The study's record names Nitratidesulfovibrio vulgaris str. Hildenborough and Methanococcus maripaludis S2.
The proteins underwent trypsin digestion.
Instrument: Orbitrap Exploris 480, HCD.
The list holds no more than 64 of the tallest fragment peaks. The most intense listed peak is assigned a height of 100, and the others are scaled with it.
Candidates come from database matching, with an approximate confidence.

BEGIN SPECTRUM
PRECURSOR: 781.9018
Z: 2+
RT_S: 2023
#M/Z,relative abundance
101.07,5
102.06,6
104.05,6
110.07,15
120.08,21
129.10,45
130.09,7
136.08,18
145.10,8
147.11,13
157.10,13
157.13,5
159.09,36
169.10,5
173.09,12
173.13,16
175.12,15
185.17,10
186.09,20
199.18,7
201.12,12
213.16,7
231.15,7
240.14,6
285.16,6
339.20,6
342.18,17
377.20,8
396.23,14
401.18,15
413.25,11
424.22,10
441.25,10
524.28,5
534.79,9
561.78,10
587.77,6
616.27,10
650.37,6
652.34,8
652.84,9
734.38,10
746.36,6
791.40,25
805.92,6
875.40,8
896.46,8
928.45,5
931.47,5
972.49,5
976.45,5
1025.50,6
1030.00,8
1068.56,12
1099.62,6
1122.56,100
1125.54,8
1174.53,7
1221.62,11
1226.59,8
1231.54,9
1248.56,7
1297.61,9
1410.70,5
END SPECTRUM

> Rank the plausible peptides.
GVGQVPEIMQFTEK
Confidence: confident, 99%
Not ruled out: none

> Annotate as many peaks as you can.
101.07 (imm. Q), 102.06 (imm. E), 104.05 (imm. M), 120.08 (imm. F), 129.10 (a2), 130.09 (y1-NH3), 147.11 (y1), 157.10 (b2), 285.16 (internal VGQ), 342.18 (b4), 377.20 (y3), 413.25 (a5), 424.22 (b5-NH3), 441.25 (b5), 524.28 (y4), 561.78 (y9^2), 652.34 (y5), 746.36 (internal PEIMQF), 896.46 (y7), 1025.50 (y8), 1122.56 (y9), 1221.62 (y10)

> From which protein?
2,3-bisphosphoglycerate-independent phosphoglycerate mutase (apgM, Q6LXB3, Methanococcus maripaludis), residues 222 to 235.

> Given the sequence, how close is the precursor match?
The error is +5.1 ppm relative to the theoretical m/z of 781.8978.

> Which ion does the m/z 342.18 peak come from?
Ion b4 is the peak at m/z 342.18: the first 4 residues (GVGQ), charge 1+.

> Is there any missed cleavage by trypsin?
No missed sites.